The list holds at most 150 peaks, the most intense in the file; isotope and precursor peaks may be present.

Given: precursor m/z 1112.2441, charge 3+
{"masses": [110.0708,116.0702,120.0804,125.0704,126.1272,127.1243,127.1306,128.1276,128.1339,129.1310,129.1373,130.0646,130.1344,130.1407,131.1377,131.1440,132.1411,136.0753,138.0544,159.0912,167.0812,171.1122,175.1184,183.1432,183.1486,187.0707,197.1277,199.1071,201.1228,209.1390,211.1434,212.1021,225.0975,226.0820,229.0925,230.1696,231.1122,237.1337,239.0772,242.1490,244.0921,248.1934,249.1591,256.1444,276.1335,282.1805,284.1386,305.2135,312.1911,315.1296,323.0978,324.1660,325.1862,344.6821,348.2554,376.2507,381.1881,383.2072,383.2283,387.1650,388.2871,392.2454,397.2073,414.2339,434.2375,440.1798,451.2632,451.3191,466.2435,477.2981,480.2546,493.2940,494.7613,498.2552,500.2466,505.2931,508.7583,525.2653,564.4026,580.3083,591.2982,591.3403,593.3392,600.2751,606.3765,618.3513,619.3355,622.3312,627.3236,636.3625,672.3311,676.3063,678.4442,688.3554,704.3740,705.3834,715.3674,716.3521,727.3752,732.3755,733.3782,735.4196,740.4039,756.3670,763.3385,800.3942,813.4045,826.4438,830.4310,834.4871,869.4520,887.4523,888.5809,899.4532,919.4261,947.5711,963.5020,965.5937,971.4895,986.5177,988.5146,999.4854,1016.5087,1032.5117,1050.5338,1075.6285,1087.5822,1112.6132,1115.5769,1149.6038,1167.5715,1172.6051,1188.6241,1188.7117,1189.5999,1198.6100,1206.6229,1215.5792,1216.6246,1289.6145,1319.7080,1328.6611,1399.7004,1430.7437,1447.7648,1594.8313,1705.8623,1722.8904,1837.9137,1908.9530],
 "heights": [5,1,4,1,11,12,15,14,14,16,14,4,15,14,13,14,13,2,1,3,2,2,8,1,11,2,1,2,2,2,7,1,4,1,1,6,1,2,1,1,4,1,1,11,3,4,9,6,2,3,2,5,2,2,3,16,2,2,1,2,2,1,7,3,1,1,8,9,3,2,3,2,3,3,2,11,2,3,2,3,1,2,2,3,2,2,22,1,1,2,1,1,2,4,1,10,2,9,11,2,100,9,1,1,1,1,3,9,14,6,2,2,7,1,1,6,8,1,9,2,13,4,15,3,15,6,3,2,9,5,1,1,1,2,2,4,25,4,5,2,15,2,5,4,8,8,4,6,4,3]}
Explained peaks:
- immonium H, 110.07
- immonium F, 120.08
- reporter, 126.13
- reporter, 127.12
- reporter, 127.13
- reporter, 128.13
- reporter, 128.13
- reporter, 129.13
- reporter, 129.14
- reporter, 130.13
- reporter, 130.14
- reporter, 131.14
- reporter, 131.14
- reporter, 132.14
- immonium Y, 136.08
- immonium W, 159.09
- LG internal, 171.11
- y1, 175.12
- PI-CO internal, 183.15
- AD internal, 187.07
- TP internal, 199.11
- VT internal, 201.12
- HV-CO internal, 209.14
- PI internal, 211.14
- NP internal, 212.10
- SH internal, 225.10
- EN-H2O internal, 226.08
- NN internal, 229.09
- HV internal, 237.13
- QL internal, 242.15
- EN internal, 244.09
- PW-CO internal, 256.14
- QF internal, 276.13
- PIA internal, 282.18
- PW internal, 284.14
- intact tag, 305.21
- TPI internal, 312.19
- ADQ internal, 315.13
- VSH internal, 324.17
- a1, 348.26
- b1, 376.25
- GVSH internal, 381.19
- PWV internal, 383.21
- TPIA internal, 383.23
- PIAD internal, 397.21
- y3-NH3, 434.24
- FEY internal, 440.18
- y3, 451.26
- a2, 477.30
- b2, 505.29
- PIADQ internal, 525.27
- y4, 580.31
- a3, 591.34
- b3, 619.34
- PIADQF internal, 672.33
- a4, 705.38
- b4-H2O, 715.37
- b4-NH3, 716.35
- y5, 727.38
- b4, 733.38
- b5-NH3, 813.40
- y6, 826.44
- b5, 830.43
- y7, 963.50
- a6, 988.51
- b6-NH3, 999.49
- b6, 1016.51
- y8, 1050.53
- a7, 1087.58
- b7, 1115.58
- y9, 1149.60
- a8, 1188.62
- y10-NH3, 1189.60
- b8-H2O, 1198.61
- y10, 1206.62
- b8, 1216.62
- y11, 1319.71
- y12-NH3, 1430.74
- y12, 1447.76
- y13, 1594.83
- y14-NH3, 1705.86
- y14, 1722.89
- y15, 1837.91
- y16, 1908.95
Sequence: (tmtpro)-AENNPWVTPIADQFQLGVSHVFEYIR [99%]
Modified residues: a TMTpro tag on the N-terminus
Chemical formula: C148[13C]7H229N37[15N]2O43
Calculated monoisotopic mass: 3333.7107 Da
Protein: Ras suppressor protein 1 (Rsu1, Q01730)
Protein's organism: Mus musculus
Neutral mass: 3333.710 Da
Order not shown by the fragments: P9-I10, Y24-I25

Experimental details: The material is from Mus musculus. Experimental condition: material: chondrocytes; extract: total protein (unenriched); fraction: 01. Digestion protease: trypsin. These spectra were measured on Orbitrap Fusion Lumos.